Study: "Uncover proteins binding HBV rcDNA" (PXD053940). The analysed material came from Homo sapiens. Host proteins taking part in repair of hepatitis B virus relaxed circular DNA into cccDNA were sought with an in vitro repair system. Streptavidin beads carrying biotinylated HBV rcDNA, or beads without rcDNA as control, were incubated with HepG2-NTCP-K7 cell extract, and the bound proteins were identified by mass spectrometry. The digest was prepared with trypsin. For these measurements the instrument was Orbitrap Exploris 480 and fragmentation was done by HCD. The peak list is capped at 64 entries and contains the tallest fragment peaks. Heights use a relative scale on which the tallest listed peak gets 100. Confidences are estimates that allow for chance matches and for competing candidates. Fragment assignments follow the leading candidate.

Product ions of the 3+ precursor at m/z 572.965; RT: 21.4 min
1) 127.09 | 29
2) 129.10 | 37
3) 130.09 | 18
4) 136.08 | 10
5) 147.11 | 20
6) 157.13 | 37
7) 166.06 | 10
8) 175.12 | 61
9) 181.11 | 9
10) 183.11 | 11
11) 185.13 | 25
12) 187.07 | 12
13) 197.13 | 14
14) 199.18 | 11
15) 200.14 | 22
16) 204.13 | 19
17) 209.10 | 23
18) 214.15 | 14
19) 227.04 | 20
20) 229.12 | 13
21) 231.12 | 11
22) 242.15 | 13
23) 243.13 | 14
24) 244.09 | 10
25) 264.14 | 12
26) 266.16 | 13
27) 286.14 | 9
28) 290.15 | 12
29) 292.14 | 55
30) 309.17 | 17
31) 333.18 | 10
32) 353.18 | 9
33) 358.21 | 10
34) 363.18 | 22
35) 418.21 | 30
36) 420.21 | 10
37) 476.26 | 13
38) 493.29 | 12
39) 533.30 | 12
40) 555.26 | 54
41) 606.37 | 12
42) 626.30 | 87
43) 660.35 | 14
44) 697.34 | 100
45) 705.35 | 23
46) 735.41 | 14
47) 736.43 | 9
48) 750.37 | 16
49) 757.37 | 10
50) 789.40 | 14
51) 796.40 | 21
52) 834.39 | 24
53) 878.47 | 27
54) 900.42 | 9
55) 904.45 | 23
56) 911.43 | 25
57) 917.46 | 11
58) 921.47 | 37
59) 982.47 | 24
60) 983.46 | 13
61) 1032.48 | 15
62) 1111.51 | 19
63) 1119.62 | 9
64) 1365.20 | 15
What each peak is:
175.12 → y1 +R
290.15 → y2 +D
418.21 → y3 +Q
555.26 → y4 +H
626.30 → y5 +A
697.34 → y6 +A
796.40 → y7 +V
911.43 → y8 +D
982.47 → y9 +A
1111.51 → y10 +E
309.17 → b2 +(carb)-KH
493.29 → b4 +AL
606.37 → b5 +L
735.41 → b6 +E
921.47 → b8 +AD
292.14 → b2-NH3
363.18 → b3-NH3
476.26 → b4-NH3
904.45 → b8-NH3
157.13 → internal-AL-CO
181.11 → internal-HA-CO
185.13 → internal-AL
187.07 → internal-AD
209.10 → internal-HA
242.15 → internal-VAA
243.13 → internal-LE
244.09 → internal-QD
286.14 → internal-ADV
Peptide call: (carb)-KHALLEADVAAHQDR, probability 35%; K(carb)HALLEADVAAHQDR, probability 30%
Precursor neutral mass: 1715.873 Da